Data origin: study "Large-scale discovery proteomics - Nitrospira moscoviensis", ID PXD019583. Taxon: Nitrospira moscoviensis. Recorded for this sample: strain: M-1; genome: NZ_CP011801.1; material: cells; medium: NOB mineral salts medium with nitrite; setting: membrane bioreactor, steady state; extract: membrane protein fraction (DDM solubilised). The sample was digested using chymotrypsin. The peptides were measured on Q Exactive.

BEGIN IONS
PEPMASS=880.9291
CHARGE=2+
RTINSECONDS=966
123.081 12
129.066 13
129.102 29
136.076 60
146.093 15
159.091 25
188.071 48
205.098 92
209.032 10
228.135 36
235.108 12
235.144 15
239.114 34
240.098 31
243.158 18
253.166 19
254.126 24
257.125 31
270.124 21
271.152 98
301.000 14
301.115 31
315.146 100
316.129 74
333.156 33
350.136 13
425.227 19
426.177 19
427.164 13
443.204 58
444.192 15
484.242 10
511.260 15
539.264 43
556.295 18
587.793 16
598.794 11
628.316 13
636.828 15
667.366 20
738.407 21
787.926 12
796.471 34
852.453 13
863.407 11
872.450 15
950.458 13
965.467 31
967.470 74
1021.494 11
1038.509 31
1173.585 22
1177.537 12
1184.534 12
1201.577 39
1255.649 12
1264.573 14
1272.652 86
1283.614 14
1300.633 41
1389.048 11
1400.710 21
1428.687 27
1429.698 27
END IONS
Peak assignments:
mz,ion
205.098,y1 +W
333.156,y2 +Q
271.152,b2 +RN
425.227,b4 +PG
539.264,b5 +N
667.366,b6 +K
738.407,b7 +A
852.453,b8 +N
967.470,b9 +D
484.242,b9++
1038.509,b10 +A
1201.577,b11 +Y
1300.633,b12 +V
1428.687,b13 +Q
315.146,y2-H2O
316.129,y2-NH3
443.204,y3-H2O
444.192,y3-NH3
254.126,b2-NH3
950.458,b9-NH3
1021.494,b10-NH3
1184.534,b11-NH3
1283.614,b12-NH3
243.158,a2
1173.585,a11
1272.652,a12
1400.710,a13
228.135,VQ internal
235.108,AY internal
257.125,QQ internal
301.115,AND internal
350.136,DAY internal
136.076,immonium Y
159.091,immonium W
1429.698,b13 13C
Peptide candidates: {"RNPGNKANDAYVQQW": "99%"}
PTMs: none
Formula: C76H113N25O24
Monoisotopic mass: 1759.8390 Da
Precursor mass error: +2.6 ppm
Share of listed intensity explained: 70%
Bonds covered: 12 of 14